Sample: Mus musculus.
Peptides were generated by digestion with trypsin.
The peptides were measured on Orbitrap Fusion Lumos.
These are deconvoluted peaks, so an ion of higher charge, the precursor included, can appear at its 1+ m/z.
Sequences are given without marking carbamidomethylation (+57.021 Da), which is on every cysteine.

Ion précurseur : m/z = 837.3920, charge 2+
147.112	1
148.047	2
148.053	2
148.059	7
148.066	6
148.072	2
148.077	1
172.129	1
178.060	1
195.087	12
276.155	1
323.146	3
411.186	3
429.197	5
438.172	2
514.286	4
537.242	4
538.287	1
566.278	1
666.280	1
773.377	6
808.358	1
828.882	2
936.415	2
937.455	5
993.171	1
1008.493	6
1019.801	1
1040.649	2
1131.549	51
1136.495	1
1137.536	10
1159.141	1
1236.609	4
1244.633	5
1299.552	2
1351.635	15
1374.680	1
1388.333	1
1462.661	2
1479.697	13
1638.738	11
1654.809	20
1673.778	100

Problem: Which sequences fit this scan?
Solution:
- GHQDVEAAQAEYVEK 99%

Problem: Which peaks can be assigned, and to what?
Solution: 147.112 y1, 276.155 y2, 538.287 y4, 937.455 y8, 1008.493 y9, 1137.536 y10, 1236.609 y11, 1351.635 y12, 1479.697 y13, 195.087 b2, 323.146 b3, 438.172 b4, 537.242 b5, 666.280 b6, 808.358 b8, 936.415 b9, 1136.495 b11, 1299.552 b12, 1462.661 y13-NH3, 828.882 precursor-NH3^2, 1673.778 precursor